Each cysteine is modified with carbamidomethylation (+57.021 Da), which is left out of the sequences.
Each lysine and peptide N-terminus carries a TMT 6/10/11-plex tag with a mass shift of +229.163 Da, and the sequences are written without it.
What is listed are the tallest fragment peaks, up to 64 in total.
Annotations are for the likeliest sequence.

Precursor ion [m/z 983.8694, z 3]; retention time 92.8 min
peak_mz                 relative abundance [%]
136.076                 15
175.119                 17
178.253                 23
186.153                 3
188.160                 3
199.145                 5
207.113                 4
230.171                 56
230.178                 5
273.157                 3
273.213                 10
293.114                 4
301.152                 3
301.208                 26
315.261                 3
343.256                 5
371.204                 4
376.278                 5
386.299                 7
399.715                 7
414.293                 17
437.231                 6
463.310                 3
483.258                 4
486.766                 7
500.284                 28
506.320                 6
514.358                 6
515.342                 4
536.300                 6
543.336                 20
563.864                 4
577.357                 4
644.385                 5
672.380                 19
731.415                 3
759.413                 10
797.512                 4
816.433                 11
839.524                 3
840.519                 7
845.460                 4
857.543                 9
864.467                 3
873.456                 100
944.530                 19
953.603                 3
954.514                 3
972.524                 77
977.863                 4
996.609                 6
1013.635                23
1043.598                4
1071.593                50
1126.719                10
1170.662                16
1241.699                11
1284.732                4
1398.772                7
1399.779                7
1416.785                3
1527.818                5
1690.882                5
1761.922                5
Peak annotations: none
Best hit: unknown
Neutral mass: 2948.586 Da

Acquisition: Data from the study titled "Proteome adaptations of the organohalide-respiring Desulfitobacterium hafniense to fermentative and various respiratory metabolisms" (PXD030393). The sample comes from Desulfitobacterium hafniense DCB-2. Recorded for this sample: strain: DCB-2; material: cells; extract: OFF-Gel peptide fraction; fraction: 02. For digestion, trypsin was used. Mass spectrometer Orbitrap Fusion Lumos, fragmentation HCD.